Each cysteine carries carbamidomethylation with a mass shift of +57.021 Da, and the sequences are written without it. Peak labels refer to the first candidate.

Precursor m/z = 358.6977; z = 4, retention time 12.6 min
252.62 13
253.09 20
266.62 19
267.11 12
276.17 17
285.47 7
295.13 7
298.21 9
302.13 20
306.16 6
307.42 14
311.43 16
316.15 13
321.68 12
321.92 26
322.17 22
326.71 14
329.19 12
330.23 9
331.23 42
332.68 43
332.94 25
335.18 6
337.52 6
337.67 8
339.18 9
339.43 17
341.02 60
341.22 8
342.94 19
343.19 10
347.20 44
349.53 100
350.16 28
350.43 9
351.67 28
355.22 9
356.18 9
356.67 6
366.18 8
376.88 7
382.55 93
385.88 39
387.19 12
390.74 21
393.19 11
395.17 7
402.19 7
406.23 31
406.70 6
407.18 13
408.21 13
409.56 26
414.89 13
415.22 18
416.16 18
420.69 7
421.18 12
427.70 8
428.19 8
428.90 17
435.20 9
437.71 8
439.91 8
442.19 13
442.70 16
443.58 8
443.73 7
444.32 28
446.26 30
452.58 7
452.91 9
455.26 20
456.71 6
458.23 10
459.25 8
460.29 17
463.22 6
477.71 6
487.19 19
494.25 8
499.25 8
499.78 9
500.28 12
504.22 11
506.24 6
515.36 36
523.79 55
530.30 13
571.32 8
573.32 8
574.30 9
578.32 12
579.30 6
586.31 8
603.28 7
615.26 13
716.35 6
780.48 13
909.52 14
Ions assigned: {"331.23": "y3 +LAK", "444.32": "y4 +L", "515.36": "y5 +A", "326.71": "y6(2+) +H", "355.22": "y7(2+) +G", "780.48": "y8 +A", "390.74": "y8(2+)", "909.52": "y9 +E", "455.26": "y9(2+)", "523.79": "y10(2+) +H", "349.53": "y10(3+)", "573.32": "y11(2+) +V", "382.55": "y11(3+)", "406.23": "y12(3+) +A", "439.91": "y13(3+) +T", "446.26": "y9-H2O(2+)", "506.24": "b5-NH3", "298.21": "int ALL", "366.18": "int VHE", "395.17": "int HEAG"}
Suggested sequence: NTAVHEAGHALLAK [near certain]
Modified residues: none; Calculated mass: 1430.7630 Da; Precursor mass error: -0.9 ppm; Share of listed intensity explained: 34%; Bond coverage: 11 of 13; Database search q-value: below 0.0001; Observed mass: 1430.762 Da
Another precursor seems to contribute: DHYAQLATR, charge 3, m/z 358.85; its peaks: b2 253.09, y2 276.17, y3 347.20, b3 416.16, b4 487.19, b5 615.26

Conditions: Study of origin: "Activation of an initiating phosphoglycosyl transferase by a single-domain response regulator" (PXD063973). Species of origin: Myxococcus xanthus DK 1622. Recorded for this sample: strain: DK1622 background; material: cells. Proteins were proteolysed with trypsin. Data were collected with HCD fragmentation on Orbitrap Exploris 480.